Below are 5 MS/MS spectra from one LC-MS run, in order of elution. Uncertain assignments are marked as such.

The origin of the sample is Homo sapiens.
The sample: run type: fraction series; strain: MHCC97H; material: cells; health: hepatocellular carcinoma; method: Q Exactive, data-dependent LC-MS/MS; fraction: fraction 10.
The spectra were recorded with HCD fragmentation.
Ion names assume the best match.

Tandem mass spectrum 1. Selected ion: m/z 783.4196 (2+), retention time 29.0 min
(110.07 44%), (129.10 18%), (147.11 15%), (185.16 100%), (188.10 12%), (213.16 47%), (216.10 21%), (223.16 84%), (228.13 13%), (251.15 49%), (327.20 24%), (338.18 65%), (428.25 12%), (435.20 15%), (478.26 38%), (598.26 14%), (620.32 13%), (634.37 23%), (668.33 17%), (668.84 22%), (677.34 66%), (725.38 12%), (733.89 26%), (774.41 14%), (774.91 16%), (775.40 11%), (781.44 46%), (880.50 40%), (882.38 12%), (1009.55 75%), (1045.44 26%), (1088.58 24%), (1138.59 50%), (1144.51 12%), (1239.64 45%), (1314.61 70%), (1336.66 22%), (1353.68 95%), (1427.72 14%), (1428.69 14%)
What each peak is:
y1 147.11
y4 478.26
y5 634.37
y6 781.44
y7 880.50
y8 1009.55
y9 1138.59
y10 1239.64
y10 2+ 620.32
y11 1353.68
y11 2+ 677.34
y12 2+ 733.89
b2 213.16
b3 327.20
b4 428.25
b9 1088.58
y1-H2O 129.10
y11-NH3 1336.66
y11-NH3 2+ 668.84
y12-NH3 2+ 725.38
a2 185.16
prec-NH3 2+ 774.91
int NT-CO 188.10
int NT 216.10
int IN 228.13
Sequences that fit: {"VINTEEVFRPYAK": "99%"}
Formula: C72H112N18O21
Calculated monoisotopic mass: 1564.8249 Da
Matched intensity: 65%
Order not shown by the fragments: P10-A12

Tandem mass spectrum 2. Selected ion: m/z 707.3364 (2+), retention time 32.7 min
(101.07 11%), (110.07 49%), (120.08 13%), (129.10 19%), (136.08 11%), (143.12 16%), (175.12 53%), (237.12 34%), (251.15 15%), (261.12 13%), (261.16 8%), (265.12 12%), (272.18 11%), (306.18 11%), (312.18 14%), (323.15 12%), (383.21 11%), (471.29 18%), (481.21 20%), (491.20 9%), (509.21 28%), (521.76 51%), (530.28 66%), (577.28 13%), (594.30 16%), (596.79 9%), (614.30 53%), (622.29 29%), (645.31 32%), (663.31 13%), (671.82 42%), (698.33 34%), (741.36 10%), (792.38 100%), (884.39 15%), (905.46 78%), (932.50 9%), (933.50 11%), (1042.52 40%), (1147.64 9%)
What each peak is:
y1 175.12
y2 312.18
y3 383.21
y4 530.28
y5 645.31
y6 792.38
y7 905.46
y8 1042.52
y8 2+ 521.76
y10 2+ 614.30
y11 2+ 671.82
b5 509.21
b6 622.29
b8 884.39
y9-NH3 2+ 577.28
y11-NH3 2+ 663.31
b5-H2O 491.20
a5 481.21
a6 594.30
prec-H2O 2+ 698.33
int HL 251.15
int GQH 323.15
immonium Q 101.07
immonium H 110.07
immonium F 120.08
Sequences that fit: {"AN(deam)GQHLFDFAHR": "99%"}
Formula: C63H88N20O18
Calculated monoisotopic mass: 1412.6585 Da
Matched intensity: 80%
Order not shown by the fragments: G3-Q4

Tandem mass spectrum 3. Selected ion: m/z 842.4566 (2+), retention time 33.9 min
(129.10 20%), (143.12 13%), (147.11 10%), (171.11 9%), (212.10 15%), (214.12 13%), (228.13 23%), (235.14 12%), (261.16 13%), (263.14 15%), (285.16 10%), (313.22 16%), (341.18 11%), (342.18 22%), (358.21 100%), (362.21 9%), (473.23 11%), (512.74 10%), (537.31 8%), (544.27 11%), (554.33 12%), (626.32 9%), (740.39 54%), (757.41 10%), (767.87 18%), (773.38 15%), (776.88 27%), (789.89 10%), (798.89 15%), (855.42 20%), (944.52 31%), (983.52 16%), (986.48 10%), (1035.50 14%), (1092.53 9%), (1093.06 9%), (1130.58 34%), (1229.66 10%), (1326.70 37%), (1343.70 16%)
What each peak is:
y1 147.11
y2 261.16
y3 358.21
y4 473.23
y5 544.27
y7 740.39
y8 855.42
y9 983.52
y10 1130.58
y11 1229.66
y12 1343.70
y14 2+ 757.41
b2 171.11
b3 228.13
b6 554.33
b9 944.52
b13 1326.70
y1-H2O 129.10
y3-NH3 341.18
y6-NH3 626.32
b6-NH3 537.31
a2 143.12
int PN 212.10
int NV 214.12
int GIN 285.16
Sequences that fit: {"GLGINVFKDPVADPNK": "99%"}
Formula: C76H122N20O23
Calculated monoisotopic mass: 1682.8992 Da
Matched intensity: 71%
Order not shown by the fragments: G1-L2, P10-V11

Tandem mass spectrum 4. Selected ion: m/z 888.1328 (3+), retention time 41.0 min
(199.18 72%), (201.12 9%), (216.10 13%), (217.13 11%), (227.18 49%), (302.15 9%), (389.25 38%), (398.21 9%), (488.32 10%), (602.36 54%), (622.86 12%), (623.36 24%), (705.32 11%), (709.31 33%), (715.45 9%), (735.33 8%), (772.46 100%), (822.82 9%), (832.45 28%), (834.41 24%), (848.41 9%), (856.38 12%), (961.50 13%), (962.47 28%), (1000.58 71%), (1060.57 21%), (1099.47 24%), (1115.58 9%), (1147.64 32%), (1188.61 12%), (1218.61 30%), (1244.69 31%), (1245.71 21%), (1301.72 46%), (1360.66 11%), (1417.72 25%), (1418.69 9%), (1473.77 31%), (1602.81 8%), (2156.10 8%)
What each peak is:
y3 389.25
y4 488.32
y5 602.36
y6 715.45
y7 772.46
y9 1000.58
y10 1147.64
y11 1244.69
y11 2+ 622.86
y12 1301.72
y14 1473.77
b2 227.18
b7 832.45
b8 961.50
b9 1060.57
b10 1188.61
b12 1360.66
b13 1417.72
b20-H2O 2156.10
a2 199.18
int VT 201.12
int GPF 302.15
y11 2+ 13C 623.36
Sequences that fit: {"LIYADKQEVQGDGPFLDGINVTIR picked at isotope +1": "75%", "LIYADKQEVQ(deam)GDGPFLDGINVTIR": "15%"}
The extra dalton could be deamidation or an isotope peak.

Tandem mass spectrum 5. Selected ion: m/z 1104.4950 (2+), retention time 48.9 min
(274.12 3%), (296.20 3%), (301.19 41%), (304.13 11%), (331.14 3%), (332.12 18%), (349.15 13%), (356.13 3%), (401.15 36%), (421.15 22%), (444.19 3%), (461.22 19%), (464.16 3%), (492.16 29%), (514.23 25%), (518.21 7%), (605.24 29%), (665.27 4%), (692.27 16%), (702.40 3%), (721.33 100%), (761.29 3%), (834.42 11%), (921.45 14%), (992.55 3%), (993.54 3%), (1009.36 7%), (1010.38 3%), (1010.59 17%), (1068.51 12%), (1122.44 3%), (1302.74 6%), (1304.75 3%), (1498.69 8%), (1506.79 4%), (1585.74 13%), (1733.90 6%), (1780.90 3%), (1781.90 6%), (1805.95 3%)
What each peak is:
y3 301.19
y4 461.22
y6 721.33
y7 834.42
y8 921.45
y9 1068.51
y13 1498.69
y4-NH3 444.19
b5-H2O 692.27
b8-H2O 1009.36
b9-H2O 1122.44
int C(cam)I 274.12
int PYC(cam) 421.15
int PYC(cam)P 518.21
Sequences that fit: {"(carb)-EYC(cam)ITSDDLFSLPYC(cam)PGK": "90%"}
Formula: C97H142N22O33S2
Calculated monoisotopic mass: 2206.9551 Da
Matched intensity: 51%
Order not shown by the fragments: E1-T5, S6-L9, P13-Y14, P16-K18